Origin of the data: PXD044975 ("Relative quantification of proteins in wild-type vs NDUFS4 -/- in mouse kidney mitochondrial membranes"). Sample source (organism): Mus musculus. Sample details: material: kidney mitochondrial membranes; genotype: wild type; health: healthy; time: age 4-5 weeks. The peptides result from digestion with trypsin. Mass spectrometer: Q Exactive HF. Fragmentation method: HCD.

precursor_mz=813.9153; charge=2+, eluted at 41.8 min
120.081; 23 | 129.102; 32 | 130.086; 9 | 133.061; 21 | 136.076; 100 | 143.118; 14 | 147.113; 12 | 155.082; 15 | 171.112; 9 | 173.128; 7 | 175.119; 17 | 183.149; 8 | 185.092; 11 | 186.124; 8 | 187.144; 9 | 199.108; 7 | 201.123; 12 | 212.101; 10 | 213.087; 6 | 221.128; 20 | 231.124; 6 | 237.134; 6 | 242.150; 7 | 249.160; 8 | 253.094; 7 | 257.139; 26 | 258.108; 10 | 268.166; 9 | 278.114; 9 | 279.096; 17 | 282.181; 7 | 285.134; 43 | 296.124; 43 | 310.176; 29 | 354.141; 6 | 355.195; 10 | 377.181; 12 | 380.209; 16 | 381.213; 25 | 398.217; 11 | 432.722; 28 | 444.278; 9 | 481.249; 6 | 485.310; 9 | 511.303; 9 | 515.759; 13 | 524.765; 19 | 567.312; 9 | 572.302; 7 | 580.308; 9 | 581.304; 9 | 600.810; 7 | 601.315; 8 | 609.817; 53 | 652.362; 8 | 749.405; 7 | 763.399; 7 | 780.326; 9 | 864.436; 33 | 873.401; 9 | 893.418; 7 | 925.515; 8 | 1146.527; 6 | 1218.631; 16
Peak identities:
- y(1), 133.061
- y(2), 296.124
- y(7), 763.399
- b(2), 285.134
- b(3), 398.217
- b(4), 511.303
- b(6), 749.405
- b(7), 864.436
- b(7)++, 432.722
- b(8)++, 481.249
- b(9)++, 524.765
- b(10)++, 581.304
- b(11), 1218.631
- b(11)++, 609.817
- y(2)-H2O, 278.114
- y(2)-NH3, 279.096
- b(3)-H2O, 380.209
- b(9)-H2O++, 515.759
- b(10)-H2O++, 572.302
- b(11)-H2O++, 600.810
- a(2), 257.139
- internal LG-CO, 143.118
- internal LG, 171.112
- internal SL-CO, 173.128
- internal PS, 185.092
- internal SL, 201.123
- internal DP, 213.087
- internal HD, 253.094
- internal THD, 354.141
- internal PSLG, 355.195
- immonium F, 120.081
- immonium Y, 136.076
- b(11)-H2O++ iso1, 601.315
Top candidate: HFILTHDPSLGIYN
Match probability: 99%
Other contenders: nothing close
Chemical formula: C76H111N19O21 | Calculated monoisotopic mass: 1625.8202 Da | Intensity explained: 64% | Backbone bonds with an ion: 11 of 13 | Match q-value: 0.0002 | Protein: D-amino-acid oxidase (Dao, P18894) | Location: 210-223 | Organism: Mus musculus | Measured neutral mass: 1625.816 Da | Specificity: one end was not made by the enzyme | Order taken from the database: H1-F2, T5-H6